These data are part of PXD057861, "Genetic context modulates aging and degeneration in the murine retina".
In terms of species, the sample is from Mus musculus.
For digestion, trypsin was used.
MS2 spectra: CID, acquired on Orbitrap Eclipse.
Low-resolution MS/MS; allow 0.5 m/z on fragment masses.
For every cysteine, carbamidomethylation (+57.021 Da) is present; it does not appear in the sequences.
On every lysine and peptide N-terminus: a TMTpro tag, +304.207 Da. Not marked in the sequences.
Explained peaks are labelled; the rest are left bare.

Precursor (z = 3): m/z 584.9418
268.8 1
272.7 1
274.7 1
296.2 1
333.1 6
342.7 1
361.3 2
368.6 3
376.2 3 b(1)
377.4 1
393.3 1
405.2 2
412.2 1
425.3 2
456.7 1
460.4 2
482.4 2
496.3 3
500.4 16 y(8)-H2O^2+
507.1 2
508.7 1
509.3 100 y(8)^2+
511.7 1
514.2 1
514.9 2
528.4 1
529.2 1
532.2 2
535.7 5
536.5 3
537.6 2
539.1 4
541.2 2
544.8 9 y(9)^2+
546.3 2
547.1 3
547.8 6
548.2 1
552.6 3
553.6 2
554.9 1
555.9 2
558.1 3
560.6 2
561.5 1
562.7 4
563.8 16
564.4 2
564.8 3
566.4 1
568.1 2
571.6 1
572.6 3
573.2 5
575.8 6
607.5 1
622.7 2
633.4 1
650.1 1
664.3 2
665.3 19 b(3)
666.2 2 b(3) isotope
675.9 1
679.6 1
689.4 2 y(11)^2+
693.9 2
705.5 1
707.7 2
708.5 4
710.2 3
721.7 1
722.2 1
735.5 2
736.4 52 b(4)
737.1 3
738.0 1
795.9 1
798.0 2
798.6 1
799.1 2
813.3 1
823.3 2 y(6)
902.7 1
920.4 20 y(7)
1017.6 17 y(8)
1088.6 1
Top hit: ACEAPPTCHSYR (prob. 99%)
Molecular formula: C67[13C]7H114N20[15N]2O23S2; Calculated mass: 1751.8044 Da; Mass error: -0.5 ppm; Matched intensity: 59%; Bond coverage: 5 of 11; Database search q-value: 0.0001; Protein: Thrombospondin type-1 domain-containing protein 7A (Thsd7a, Q69ZU6); Measured neutral mass: 1751.804 Da; Residues whose order the peaks leave open: C2-E3, T7-R12